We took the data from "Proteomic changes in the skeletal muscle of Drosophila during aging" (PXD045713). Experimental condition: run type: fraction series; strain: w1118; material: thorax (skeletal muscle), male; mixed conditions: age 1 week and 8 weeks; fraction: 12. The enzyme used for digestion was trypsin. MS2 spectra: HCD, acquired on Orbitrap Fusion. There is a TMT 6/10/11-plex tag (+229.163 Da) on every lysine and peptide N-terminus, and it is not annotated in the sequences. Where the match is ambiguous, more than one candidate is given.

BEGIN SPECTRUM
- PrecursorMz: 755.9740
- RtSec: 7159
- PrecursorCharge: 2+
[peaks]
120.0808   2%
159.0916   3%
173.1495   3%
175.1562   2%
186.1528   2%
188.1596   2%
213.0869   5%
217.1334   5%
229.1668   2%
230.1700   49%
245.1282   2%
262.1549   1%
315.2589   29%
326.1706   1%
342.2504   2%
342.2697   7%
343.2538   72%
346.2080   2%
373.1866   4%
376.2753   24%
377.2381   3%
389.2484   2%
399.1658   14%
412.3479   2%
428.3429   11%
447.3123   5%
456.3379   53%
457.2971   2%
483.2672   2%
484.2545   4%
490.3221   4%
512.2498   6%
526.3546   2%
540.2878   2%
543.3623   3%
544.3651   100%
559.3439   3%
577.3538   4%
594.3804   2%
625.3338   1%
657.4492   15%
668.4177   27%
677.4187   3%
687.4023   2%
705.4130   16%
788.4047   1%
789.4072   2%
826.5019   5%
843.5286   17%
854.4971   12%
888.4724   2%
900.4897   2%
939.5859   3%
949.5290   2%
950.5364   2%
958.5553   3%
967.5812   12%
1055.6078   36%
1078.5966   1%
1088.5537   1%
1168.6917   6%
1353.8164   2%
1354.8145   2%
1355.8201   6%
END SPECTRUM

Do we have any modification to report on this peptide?
Modifications to report: none.

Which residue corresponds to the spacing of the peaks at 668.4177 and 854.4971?
Between the peaks lies a gap of 186.0794, matching tryptophan (W), for which the residue mass is 186.0793.

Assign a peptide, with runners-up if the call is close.
IIPDWLPAK
Confidence: 99%
Also possible: n/a

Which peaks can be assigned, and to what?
[(376.2753, "y1"), (447.3123, "y2"), (544.3651, "y3"), (657.4492, "y4"), (843.5286, "y5"), (958.5553, "y6"), (1055.6078, "y7"), (1168.6917, "y8"), (343.2538, "b1"), (456.3379, "b2"), (668.4177, "b4"), (854.4971, "b5"), (967.5812, "b6"), (526.3546, "y3-18"), (826.5019, "y5-17"), (315.2589, "a1"), (428.3429, "a2"), (939.5859, "a6"), (213.0869, "int PD"), (326.1706, "int IPD"), (399.1658, "int PDW"), (512.2498, "int IPDW"), (159.0916, "W immonium"), (230.1700, "intact tag")]

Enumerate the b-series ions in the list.
b1, b2, b4, b5 and b6.

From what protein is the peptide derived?
Large ribosomal subunit protein mL45 (mRpL45, Q9VCX3), residues 296 to 304.

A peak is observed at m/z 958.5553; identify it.
The ion y6 accounts for m/z 958.5553: the last 6 residues (DWLPAK), charge 1+.